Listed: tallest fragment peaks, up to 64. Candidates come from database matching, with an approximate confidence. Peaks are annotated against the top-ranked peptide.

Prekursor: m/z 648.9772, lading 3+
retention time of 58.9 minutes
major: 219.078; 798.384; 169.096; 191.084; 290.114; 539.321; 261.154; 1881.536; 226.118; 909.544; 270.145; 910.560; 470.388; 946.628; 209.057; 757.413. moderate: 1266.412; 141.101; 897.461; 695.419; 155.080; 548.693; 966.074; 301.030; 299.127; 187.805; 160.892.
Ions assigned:
m/z 155.080: b2-CH4SO
m/z 191.084: a2
m/z 219.078: b2
m/z 226.118: b3-CH4SO
m/z 290.114: b3
m/z 798.384: y7
m/z 897.461: y8
Leading candidate: M(+15.99)AALMSGIQEVAEAHSQR (confidence 0.60)
Precursor neutral mass: 1943.910 Da

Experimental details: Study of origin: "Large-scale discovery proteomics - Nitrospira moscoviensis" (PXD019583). Source organism: Nitrospira moscoviensis. Sample conditions: run type: fraction series; strain: M-1; genome: NZ_CP011801.1; material: cells; medium: NOB mineral salts medium with nitrite; setting: membrane bioreactor, steady state; extract: soluble protein fraction, high pH reversed-phase fractionated; fraction: high pH fraction 7. Cleaved with trypsin. MS used: Q Exactive.